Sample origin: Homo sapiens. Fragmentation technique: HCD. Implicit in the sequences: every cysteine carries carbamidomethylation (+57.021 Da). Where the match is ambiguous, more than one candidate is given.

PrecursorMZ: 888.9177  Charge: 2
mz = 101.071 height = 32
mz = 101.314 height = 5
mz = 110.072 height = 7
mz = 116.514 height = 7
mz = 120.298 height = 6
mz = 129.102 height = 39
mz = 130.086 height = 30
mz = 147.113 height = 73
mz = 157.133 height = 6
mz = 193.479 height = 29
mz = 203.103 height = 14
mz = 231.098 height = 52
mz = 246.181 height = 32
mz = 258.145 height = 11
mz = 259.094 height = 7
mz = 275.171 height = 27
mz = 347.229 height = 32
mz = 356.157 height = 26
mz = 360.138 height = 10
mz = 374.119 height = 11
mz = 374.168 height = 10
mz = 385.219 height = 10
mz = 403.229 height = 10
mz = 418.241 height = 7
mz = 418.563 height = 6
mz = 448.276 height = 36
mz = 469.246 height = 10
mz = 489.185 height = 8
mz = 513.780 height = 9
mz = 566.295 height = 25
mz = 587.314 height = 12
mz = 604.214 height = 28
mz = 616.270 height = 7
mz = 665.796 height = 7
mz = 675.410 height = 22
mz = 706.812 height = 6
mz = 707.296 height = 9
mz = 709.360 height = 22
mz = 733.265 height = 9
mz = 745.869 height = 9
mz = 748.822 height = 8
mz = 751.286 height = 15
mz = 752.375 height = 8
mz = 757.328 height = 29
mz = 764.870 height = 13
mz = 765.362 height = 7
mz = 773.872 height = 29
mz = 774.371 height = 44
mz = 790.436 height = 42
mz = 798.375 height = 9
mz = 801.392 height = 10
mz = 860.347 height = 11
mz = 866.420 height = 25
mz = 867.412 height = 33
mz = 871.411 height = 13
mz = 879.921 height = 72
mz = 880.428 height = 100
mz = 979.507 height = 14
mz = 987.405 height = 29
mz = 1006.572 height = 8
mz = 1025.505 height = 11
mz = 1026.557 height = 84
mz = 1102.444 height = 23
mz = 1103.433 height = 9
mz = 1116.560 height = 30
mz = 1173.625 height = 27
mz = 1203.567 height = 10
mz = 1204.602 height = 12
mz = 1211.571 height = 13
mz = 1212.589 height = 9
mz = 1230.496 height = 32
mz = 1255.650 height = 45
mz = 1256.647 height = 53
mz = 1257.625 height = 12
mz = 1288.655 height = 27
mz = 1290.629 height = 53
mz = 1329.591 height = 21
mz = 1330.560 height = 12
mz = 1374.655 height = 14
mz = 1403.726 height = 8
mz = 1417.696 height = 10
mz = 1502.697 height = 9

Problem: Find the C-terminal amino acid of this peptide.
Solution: Lysine, symbol K.

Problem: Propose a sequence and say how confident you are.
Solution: TEEEDFHVDQVTTVK
Match confidence: 0.99

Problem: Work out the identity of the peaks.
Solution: 101.071 -> Q immonium, 110.072 -> H immonium, 129.102 -> y1-18, 130.086 -> y1-17, 147.113 -> y1, 203.103 -> a2, 231.098 -> b2, 246.181 -> y2, 259.094 -> int(EE), 347.229 -> y3, 360.138 -> b3, 374.119 -> int(EED), 448.276 -> y4, 489.185 -> b4, 513.780 -> y9^2, 587.314 -> y10^2, 604.214 -> b5, 675.410 -> y6, 706.812 -> b12-18^2, 707.296 -> b12-17^2, 709.360 -> y12^2, 733.265 -> b6-18, 751.286 -> b6, 757.328 -> b13-18^2, 764.870 -> y13-18^2, 765.362 -> y13-17^2, 773.872 -> y13^2, 774.371 -> y13^2 iso1, 790.436 -> y7, 879.921 -> precursor-18^2, 880.428 -> precursor-18^2 iso1, 987.405 -> b8, 1026.557 -> y9, 1102.444 -> b9, 1173.625 -> y10, 1230.496 -> b10, 1288.655 -> y11, 1417.696 -> y12

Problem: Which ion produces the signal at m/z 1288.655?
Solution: The peak at m/z 1288.655 is y11: the last 11 residues (DFHVDQVTTVK), charge 1+.

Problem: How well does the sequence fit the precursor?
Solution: Taking 888.9180 as the calculated m/z, the error equals -0.3 ppm.

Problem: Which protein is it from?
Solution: Alpha-1-antitrypsin (SERPINA1, P01009), residues 227 to 241.

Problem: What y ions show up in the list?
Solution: y1, y2, y3, y4, y6, y7, y9, y10, y11, y12 and y13.